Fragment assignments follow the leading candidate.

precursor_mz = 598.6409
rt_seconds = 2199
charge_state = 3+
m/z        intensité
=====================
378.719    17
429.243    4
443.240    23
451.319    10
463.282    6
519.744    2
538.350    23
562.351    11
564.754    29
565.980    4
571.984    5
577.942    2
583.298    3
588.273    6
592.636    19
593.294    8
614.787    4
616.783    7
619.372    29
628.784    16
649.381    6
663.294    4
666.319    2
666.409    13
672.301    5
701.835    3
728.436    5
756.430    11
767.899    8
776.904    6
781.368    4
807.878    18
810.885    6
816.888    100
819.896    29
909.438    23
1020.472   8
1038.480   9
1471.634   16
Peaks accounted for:
* 451.319 = y1 +K[TMTpro]
* 538.350 = y2 +S
* 666.409 = y3 +Q
* 909.438 = y4 +Y[Phospho]
* 1038.480 = y5 +E
* 519.744 = y5++
* 588.273 = y6++ +H
* 616.783 = y7++ +G
* 666.319 = y8++ +V
* 701.835 = y9++ +A
* 463.282 = b2 +[TMTpro]-SA
* 562.351 = b3 +V
* 619.372 = b4 +G
* 756.430 = b5 +H
* 378.719 = b5++
* 443.240 = b6++ +E
* 564.754 = b7++ +Y[Phospho]
* 628.784 = b8++ +Q
* 672.301 = b9++ +S
* 649.381 = y3-NH3
* 1020.472 = y5-H2O
* 663.294 = b9-H2O++
* 728.436 = a5
* 565.980 = precursor-H3PO4+++
* 592.636 = precursor-H2O+++
Candidate: [TMTpro]-SAVGHEY[Phospho]QSK[TMTpro] 0.99
Mods: a TMTpro tag on the N-terminus, phosphorylation on Y7 and a TMTpro tag on K10
Elemental formula: C63[13C]14H123N16[15N]4O26P
Mass error: +0.1 ppm
Explained intensity: 58%
Backbone bonds with an ion: 9 of 9
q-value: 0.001
From protein: Src substrate cortactin (CTTN, Q14247)
Taxon: Homo sapiens
Observed mass: 1792.901 Da
Order not shown by the fragments: none

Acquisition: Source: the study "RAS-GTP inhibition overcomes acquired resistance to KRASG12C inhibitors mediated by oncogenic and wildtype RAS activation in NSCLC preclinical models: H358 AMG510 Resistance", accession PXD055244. The sample is from Homo sapiens. Urea lysis, reduction/alkylation, trypsin digestion, TMTpro labelling; pTyr immunoprecipitation or high-pH reversed-phase fractionation with IMAC phosphopeptide enrichment; nanoLC-MS/MS on a Q Exactive HF-X, top-20 DDA. Recorded for this sample: strain: NCI-H358; material: cells; mixed: parental and AMG510-resistant cells, untreated or AMG510-treated, 3 replicates each. Protease for the digest: trypsin.